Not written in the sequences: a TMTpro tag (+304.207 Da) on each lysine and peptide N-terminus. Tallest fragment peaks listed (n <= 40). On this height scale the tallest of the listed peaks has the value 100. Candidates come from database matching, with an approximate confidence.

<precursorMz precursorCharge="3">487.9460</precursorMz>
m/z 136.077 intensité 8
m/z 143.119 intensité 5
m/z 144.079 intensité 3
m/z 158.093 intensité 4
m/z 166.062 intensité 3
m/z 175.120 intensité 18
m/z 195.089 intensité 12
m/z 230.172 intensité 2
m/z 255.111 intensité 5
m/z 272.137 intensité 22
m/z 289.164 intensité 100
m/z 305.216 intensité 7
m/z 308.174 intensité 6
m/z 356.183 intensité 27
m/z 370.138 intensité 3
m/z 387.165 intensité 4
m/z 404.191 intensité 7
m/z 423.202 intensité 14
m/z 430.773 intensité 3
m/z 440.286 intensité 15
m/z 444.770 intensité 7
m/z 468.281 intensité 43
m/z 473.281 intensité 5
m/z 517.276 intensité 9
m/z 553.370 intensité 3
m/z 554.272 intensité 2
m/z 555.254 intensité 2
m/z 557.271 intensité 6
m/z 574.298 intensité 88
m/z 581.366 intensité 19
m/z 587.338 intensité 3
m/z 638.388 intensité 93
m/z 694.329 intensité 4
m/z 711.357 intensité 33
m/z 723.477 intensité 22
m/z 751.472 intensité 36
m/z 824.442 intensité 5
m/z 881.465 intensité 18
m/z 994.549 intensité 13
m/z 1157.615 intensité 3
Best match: YLGLHGLDNR, probability 0.99
Modifications: only the fixed ones; Precursor mass error: +6.9 ppm; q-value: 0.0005; Protein: A-type potassium channel modulatory protein DPP6 (Dpp6, Q9Z218); Location: 695-704
Interpreted peaks: y(1) = 175.120, y(2) = 289.164, y(3) = 404.191, y(4) = 517.276, y(5) = 574.298, y(6) = 711.357, y(6)^2 = 356.183, y(7) = 824.442, y(8) = 881.465, y(9) = 994.549, b(1) = 468.281, b(2) = 581.366, b(3) = 638.388, b(4) = 751.472, b(5)^2 = 444.770, b(6)^2 = 473.281, b(8)^2 = 587.338, y(1)-NH3 = 158.093, y(2)-NH3 = 272.137, y(3)-NH3 = 387.165, y(5)-NH3 = 557.271, y(6)-NH3 = 694.329, a(1) = 440.286, a(2) = 553.370, a(4) = 723.477, int(HG) = 195.089, int(GLH) = 308.174, int(HGLD) = 423.202, immonium Y = 136.077, tag ion = 305.216

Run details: Species of origin: Mus musculus. Hippocampal tissue fractions run on short gels, in-gel trypsin digestion, TMT18-plex labelling, pooled, basic pH RP fractionation, nano C18 90 min gradient LC-MS/MS on Orbitrap Exploris 480, data-dependent HCD. Sample conditions: run type: fraction series; material: hippocampus; fraction: 9. Proteins were digested with trypsin. These are HCD spectra acquired on Orbitrap Exploris 480.